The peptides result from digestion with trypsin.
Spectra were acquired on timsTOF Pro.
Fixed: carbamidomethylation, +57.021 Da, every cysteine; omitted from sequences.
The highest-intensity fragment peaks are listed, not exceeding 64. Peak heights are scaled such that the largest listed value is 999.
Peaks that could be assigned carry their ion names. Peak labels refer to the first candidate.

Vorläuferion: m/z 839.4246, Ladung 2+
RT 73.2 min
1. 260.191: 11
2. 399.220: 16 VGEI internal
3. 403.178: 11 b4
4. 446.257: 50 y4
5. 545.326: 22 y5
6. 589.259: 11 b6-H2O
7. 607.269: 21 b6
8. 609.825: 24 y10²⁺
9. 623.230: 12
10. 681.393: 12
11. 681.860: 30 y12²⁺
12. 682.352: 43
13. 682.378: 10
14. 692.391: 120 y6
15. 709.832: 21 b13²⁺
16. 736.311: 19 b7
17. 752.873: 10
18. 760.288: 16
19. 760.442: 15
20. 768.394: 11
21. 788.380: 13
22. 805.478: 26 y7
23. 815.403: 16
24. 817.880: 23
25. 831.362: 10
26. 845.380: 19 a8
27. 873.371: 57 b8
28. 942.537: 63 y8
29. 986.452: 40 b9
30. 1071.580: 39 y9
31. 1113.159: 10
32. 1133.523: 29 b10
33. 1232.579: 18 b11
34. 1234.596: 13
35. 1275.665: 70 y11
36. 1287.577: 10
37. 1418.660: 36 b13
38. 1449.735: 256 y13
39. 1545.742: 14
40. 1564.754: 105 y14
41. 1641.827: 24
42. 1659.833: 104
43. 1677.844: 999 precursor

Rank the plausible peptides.
LDSSGFEHIFVGEIK, probability 0.99

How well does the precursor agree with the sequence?
From the calculated m/z, 839.4278, an error of -3.8 ppm follows.

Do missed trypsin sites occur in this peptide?
It has none.

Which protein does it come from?
Uridylate-specific endoribonuclease (LOC113050371, A0A6P6KB09, Carassius auratus), residues 164 to 178; the same sequence is also encoded elsewhere (other genes: 8).

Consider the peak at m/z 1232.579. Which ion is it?
The ion observed at m/z 1232.579 is b11. It represents the first 11 residues (LDSSGFEHIFV), charge 1+.